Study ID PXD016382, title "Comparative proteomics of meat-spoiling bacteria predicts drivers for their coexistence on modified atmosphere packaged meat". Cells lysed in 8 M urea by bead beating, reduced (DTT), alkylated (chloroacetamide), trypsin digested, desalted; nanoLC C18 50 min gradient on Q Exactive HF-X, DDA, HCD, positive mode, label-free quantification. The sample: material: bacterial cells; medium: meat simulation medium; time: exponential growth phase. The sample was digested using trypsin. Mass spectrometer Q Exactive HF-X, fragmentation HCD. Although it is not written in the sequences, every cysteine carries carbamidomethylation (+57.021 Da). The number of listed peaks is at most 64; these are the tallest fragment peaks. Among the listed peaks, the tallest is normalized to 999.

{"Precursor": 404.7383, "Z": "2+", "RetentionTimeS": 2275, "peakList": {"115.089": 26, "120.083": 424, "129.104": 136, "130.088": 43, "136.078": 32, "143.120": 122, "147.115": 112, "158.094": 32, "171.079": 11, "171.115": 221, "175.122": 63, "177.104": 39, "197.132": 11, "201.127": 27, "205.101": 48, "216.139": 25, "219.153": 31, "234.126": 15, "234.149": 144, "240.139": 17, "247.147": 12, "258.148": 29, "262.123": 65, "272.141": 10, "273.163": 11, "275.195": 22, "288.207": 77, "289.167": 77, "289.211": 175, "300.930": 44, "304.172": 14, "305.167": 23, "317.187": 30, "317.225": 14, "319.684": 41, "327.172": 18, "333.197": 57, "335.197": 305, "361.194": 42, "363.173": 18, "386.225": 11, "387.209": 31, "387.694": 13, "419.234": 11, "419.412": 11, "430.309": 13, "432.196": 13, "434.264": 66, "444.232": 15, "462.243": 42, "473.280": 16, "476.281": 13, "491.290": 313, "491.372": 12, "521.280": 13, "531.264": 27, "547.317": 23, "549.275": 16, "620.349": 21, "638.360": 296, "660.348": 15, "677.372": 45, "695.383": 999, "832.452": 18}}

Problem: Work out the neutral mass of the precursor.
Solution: 807.462 Da, from (m/z − 1.00728) × 2.

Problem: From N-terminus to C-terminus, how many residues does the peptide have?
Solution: Residues: 8.

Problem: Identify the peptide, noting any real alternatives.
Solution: IGFGVTSK
Confidence: 0.99

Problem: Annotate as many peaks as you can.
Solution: {"120.08": "F immonium", "129.10": "y1-H2O", "130.09": "y1-NH3", "143.12": "a2", "147.12": "y1", "171.12": "b2", "177.10": "internal GF-CO", "201.13": "internal VT", "205.10": "internal GF", "216.14": "y2-H2O", "234.15": "y2", "240.14": "internal GVT-H2O", "258.15": "internal GVT", "262.12": "internal GFG", "304.17": "internal FGV", "317.19": "y3-H2O", "319.68": "y6^2", "335.20": "y3", "361.19": "internal GFGV", "434.26": "y4", "473.28": "y5-H2O", "491.29": "y5", "620.35": "y6-H2O", "638.36": "y6", "677.37": "y7-H2O", "695.38": "y7"}

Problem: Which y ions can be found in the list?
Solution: y1, y2, y3, y4, y5, y6 and y7.

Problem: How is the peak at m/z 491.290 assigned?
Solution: You are looking at y5 at m/z 491.290, which corresponds to the last 5 residues (GVTSK), charge 1+.